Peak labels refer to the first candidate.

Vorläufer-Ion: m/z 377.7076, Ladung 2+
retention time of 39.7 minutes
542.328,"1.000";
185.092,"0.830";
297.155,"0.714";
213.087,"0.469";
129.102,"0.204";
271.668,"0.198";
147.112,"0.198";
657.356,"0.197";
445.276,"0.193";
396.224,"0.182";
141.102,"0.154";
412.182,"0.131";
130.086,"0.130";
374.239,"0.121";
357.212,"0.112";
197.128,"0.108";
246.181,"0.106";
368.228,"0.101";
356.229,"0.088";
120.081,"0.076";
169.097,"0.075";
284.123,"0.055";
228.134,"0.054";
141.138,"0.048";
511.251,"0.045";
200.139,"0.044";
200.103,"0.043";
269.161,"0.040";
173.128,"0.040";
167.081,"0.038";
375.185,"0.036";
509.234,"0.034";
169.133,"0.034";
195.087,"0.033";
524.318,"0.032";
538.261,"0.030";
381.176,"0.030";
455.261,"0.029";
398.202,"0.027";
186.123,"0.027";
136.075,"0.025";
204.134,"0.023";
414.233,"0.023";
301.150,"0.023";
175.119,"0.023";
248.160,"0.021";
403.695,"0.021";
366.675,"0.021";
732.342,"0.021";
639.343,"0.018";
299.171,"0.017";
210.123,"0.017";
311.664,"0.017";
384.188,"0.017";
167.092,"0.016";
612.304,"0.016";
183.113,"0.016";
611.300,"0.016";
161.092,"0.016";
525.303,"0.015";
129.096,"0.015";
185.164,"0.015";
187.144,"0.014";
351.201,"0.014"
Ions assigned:
  542.328 y5
  185.092 a2
  297.155 int(PAQ)
  213.087 b2
  129.102 y1-H2O
  271.668 y5^2
  147.112 y1
  657.356 y6
  445.276 y4
  396.224 int(PAQV)
  141.102 int(PA-CO)
  412.182 int(DPAQ)
  130.086 y1-NH3
  374.239 y3
  357.212 y3-NH3
  246.181 y2
  356.229 y3-H2O
  169.097 int(PA)
  284.123 int(DPA)
  228.134 int(QV)
  200.139 int(QV-CO)
  200.103 int(AQ)
  509.234 b5
  381.176 b4
  639.343 y6-H2O
  299.171 int(AQV)
  525.303 y5-NH3
Possible identities:
  PDPAQVK (very high)
Mods: none
Precursor mass error: -1.9 ppm
Explained intensity: 83%
Bond coverage: 6 of 6
From protein: Uncharacterized protein (AXG93_4079s1300, A0A176VT94)
Organism: Marchantia polymorpha
Cleavage: one end was not made by the enzyme
Residues the ladder does not order: none

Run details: The sample was taken from Marchantia polymorpha. Cleavage enzyme: trypsin. Precursors were fragmented using HCD; instrument: Orbitrap Exploris 480.